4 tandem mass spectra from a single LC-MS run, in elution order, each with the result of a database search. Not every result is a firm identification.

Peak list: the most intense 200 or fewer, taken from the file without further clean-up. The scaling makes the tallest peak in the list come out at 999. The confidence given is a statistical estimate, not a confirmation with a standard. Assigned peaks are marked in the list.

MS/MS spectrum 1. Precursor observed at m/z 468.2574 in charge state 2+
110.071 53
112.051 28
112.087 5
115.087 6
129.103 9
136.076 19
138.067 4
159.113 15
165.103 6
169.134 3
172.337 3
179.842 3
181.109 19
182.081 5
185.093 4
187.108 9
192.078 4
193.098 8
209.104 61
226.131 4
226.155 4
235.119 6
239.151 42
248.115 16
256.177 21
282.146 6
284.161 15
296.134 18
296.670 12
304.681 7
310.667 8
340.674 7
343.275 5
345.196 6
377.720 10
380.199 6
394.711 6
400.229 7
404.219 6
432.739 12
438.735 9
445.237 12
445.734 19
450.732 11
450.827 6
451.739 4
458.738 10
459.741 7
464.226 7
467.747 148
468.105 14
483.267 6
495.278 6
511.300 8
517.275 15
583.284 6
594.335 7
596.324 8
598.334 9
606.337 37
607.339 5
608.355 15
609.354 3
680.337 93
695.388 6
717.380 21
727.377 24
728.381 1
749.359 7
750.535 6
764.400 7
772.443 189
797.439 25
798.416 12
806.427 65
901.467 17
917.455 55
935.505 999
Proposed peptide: no peptide assigned

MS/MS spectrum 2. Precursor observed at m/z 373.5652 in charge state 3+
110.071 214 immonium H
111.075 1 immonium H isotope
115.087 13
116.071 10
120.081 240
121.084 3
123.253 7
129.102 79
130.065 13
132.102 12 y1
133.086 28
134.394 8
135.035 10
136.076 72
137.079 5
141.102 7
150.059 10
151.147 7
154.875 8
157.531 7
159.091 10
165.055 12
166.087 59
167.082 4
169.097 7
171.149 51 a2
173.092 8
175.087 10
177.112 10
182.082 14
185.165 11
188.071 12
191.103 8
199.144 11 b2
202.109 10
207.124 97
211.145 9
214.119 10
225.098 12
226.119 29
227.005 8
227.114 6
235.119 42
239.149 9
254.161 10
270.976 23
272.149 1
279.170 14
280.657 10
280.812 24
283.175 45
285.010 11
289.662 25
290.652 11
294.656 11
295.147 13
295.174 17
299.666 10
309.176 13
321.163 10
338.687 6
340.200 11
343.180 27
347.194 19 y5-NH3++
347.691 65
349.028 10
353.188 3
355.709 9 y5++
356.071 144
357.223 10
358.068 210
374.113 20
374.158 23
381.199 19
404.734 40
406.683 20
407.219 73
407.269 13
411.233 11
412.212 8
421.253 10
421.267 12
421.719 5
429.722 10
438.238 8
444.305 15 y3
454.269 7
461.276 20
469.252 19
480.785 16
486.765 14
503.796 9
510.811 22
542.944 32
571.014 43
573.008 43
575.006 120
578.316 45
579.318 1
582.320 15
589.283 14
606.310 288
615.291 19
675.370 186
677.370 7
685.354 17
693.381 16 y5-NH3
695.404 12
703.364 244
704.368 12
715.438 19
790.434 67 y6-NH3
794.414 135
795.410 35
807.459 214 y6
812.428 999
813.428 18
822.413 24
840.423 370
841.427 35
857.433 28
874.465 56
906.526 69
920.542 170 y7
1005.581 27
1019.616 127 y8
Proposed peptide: VVIPHERRI 0.80 or other 0.20

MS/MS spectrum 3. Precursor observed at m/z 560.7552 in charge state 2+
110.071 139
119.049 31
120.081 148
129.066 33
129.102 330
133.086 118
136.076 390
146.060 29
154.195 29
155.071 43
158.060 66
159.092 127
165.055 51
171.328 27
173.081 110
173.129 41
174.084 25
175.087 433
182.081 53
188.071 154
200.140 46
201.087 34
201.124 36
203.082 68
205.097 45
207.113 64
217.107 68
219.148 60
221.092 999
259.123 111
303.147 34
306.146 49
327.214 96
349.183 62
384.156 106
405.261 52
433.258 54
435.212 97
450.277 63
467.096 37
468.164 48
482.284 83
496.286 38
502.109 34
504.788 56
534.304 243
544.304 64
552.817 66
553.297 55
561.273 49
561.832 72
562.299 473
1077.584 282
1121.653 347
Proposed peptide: none found

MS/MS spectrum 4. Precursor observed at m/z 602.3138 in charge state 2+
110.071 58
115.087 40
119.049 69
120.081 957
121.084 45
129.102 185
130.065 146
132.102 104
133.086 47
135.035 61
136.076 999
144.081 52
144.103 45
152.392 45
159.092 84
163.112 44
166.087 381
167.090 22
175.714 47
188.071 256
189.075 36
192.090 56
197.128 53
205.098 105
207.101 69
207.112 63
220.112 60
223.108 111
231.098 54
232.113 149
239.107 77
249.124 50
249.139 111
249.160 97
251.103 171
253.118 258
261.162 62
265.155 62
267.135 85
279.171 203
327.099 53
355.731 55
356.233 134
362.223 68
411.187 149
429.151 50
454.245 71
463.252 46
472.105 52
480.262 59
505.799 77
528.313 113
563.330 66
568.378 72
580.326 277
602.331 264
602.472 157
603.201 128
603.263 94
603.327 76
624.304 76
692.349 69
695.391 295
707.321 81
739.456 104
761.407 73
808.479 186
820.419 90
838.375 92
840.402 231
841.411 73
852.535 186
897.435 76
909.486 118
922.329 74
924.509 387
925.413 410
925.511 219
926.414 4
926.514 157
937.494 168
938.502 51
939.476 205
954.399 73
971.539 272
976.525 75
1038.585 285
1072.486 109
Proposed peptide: no peptide assigned

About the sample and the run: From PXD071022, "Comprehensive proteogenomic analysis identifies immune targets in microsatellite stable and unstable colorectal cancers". Material from Homo sapiens was analysed. HLA class I immunopeptidomics of primary colorectal tumours was combined with matched RNA-seq. The aim was to find tumour-associated and aberrantly expressed tumour-specific antigens, and to test whether microsatellite-stable tumours are antigen poor compared with microsatellite-unstable ones. Each tumour gave one immunoprecipitation, injected twice. Experimental condition: material: primary tumor tissue (colon); clinical group: colorectal adenocarcinoma; extract: HLA class I peptides (W6/32 immunoprecipitation). These are peptides measured without any protease digest. Instrument for these spectra: Orbitrap Ascend.